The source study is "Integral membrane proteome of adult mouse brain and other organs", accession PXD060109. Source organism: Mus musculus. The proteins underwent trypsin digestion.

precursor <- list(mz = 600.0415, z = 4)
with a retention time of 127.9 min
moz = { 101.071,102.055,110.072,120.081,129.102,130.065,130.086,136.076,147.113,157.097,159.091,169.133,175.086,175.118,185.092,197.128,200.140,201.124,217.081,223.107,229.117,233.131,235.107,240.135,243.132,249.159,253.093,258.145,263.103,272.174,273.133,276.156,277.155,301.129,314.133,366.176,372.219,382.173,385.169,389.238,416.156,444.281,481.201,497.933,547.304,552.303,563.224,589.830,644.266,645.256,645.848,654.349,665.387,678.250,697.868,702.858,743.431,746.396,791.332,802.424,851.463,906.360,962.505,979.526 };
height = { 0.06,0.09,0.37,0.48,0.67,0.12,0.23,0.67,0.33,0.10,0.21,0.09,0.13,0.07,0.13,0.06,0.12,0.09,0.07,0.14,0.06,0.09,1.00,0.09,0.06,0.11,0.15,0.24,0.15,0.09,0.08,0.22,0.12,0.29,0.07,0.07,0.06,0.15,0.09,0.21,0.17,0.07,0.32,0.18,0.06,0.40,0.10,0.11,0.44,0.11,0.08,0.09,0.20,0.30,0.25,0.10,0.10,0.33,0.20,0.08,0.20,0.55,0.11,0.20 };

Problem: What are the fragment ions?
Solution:
147.113: y1 +K
276.156: y2 +E
389.238: y3 +L
552.303: y4 +Y
665.387: y5 +L
851.463: y6 +W
979.526: y7 +Q
589.830: y9++ +AK
654.349: y10++ +E
697.868: y11++ +S
746.396: y12++ +P
497.933: y12+++
263.103: b2 +DF
563.224: b4 +YH
678.250: b5 +D
791.332: b6 +L
906.360: b7 +D
129.102: y1-H2O
130.086: y1-NH3
258.145: y2-H2O
962.505: y7-NH3
235.107: a2
157.097: PS-CO internal
185.092: PS internal
200.140: AK internal
201.124: DL-CO internal
217.081: SE internal
229.117: DL internal
243.132: LE internal
249.159: LY-CO internal
253.093: HD internal
273.133: YH-CO internal
277.155: LY internal
301.129: YH internal
314.133: PSE internal
366.176: HDL internal
385.169: PSEA internal
416.156: YHD internal
481.201: HDLD internal
101.071: imm Q
102.055: imm E
110.072: imm H
120.081: imm F
136.076: imm Y
159.091: imm W

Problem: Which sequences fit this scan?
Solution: DFYHDLDPSEAKQWLYLEK
Match probability: 99%

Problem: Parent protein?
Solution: Heat shock 70 kDa protein 12A (Hspa12a, Q8K0U4), residues 120 to 138.

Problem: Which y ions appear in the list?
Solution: y1, y2, y3, y4, y5, y6, y7, y9, y10, y11 and y12.